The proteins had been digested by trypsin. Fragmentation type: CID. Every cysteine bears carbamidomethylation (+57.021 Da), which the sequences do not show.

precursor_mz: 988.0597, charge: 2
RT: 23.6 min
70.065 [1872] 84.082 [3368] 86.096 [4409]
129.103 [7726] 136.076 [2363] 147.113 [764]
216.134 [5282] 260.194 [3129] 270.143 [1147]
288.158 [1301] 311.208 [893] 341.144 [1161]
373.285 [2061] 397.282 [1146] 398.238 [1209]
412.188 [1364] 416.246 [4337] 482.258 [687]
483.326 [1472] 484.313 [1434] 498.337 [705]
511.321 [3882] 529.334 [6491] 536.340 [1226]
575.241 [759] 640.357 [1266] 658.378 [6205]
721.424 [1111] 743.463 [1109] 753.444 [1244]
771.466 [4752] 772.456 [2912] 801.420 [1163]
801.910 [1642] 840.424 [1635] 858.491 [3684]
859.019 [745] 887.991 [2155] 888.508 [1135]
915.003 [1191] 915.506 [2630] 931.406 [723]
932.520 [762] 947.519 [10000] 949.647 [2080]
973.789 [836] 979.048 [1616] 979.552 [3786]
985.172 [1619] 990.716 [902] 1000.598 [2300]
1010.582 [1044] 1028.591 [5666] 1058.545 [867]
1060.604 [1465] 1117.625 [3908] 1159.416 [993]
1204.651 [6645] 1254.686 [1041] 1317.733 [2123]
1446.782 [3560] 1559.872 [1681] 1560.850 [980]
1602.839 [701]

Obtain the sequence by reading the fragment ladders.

The precursor appears at m/z 988.0597 with charge 2+; its neutral mass is 1974.105 Da.

Series: y; read from: C-terminus; start: water plus a proton (19.018):
y1 147.113: +128.095 = K
y2 260.194: +113.081 = L/I
y3 373.285: +113.091 = L/I
y4 536.340: +163.055 = Y
y6 721.424: +185.084 = a gap (could be A + N, or G + Q, in either order)
y8 947.519: +226.095 = a gap (could be E + P, in either order)
y9 1060.604: +113.085 = L/I
y10 1117.625: +57.021 = G
y11 1204.651: +87.026 = S
y12 1317.733: +113.082 = L/I
y13 1446.782: +129.049 = E
y14 1559.872: +113.090 = L/I
MH+ minus the last y ion: 415.24 = unidentified residues

Here is the b series, read from the N-terminus and starting from a proton (1.007):
b ion 288.158: +287.151 = a gap (could be M + R, in either order)
b ion 416.246: +128.088 = K
b ion 529.334: +113.088 = L/I
b ion 658.378: +129.044 = E
b ion 771.466: +113.088 = L/I
b ion 858.491: +87.025 = S
b ion 915.506: +57.015 = G
b ion 1028.591: +113.085 = L/I
b ion 1254.686: +226.095 = a gap (could be E + P, in either order)
b ion 1602.839: +348.153 = unidentified residues
From the last b ion to the whole peptide (MH+, less water): 354.26 = unidentified residues

Combined: [gap 287.151]KLELSGL[gap 226.095][gap 185.084]YLLK. These steps give only the mass of each gap. Leu and Ile weigh the same, so both are written L.

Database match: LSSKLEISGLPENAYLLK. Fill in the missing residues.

287.151 Da is LSS, whose residues add up to 287.148.
226.095 Da is PE, whose residues add up to 226.095.
185.084 Da is NA, whose residues add up to 185.080.
The peptide's calculated mass is 1974.104 Da.

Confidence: 0.99
Labelled peaks:
147.113,y1 +K
260.194,y2 +L
373.285,y3 +L
536.340,y4 +Y
721.424,y6 +NA
947.519,y8 +PE
1060.604,y9 +L
1117.625,y10 +G
1204.651,y11 +S
1317.733,y12 +I
1446.782,y13 +E
1559.872,y14 +L
887.991,y16²⁺ +SK
288.158,b3 +LSS
416.246,b4 +K
529.334,b5 +L
658.378,b6 +E
771.466,b7 +I
858.491,b8 +S
915.506,b9 +G
1028.591,b10 +L
1254.686,b12 +PE
1602.839,b15 +NAY
801.910,b15²⁺
915.003,b17²⁺ +LL
129.103,y1-H2O
270.143,b3-H2O
398.238,b4-H2O
511.321,b5-H2O
640.357,b6-H2O
753.444,b7-H2O
1010.582,b10-H2O
743.463,a7
1000.598,a10
979.048,parent-H2O²⁺
979.552,parent-NH3²⁺
216.134,internal SK
341.144,internal PEN
484.313,internal KLEI
70.065,immonium P
84.082,immonium K-NH3
86.096,immonium L/I
136.076,immonium Y